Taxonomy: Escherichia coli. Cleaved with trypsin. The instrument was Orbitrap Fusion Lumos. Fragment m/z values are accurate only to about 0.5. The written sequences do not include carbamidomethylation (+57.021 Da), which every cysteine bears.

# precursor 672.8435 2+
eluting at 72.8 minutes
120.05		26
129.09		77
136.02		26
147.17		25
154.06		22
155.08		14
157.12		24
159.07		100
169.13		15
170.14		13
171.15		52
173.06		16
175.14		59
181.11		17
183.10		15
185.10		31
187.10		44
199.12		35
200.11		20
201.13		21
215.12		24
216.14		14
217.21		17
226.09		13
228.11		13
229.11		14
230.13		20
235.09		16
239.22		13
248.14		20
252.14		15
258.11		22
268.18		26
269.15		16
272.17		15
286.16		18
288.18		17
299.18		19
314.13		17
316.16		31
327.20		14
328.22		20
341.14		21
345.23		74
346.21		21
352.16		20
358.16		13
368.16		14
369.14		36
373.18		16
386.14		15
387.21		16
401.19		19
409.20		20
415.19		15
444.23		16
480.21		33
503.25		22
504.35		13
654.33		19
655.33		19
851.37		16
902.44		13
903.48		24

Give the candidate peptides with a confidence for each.
EAWEVAQSVPTK
Est. probability: 0.99
Other possibilities: -

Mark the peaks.
y1 at 147.17 | y2 at 248.14 | y3 at 345.23 | y4 at 444.23 | y9++ at 480.21 | b2 at 201.13 | b3 at 387.21 | y1-H2O at 129.09 | y2-H2O at 230.13 | y3-H2O at 327.20 | y3-NH3 at 328.22 | b2-H2O at 183.10 | b3-H2O at 369.14 | a2 at 173.06 | immonium W at 159.07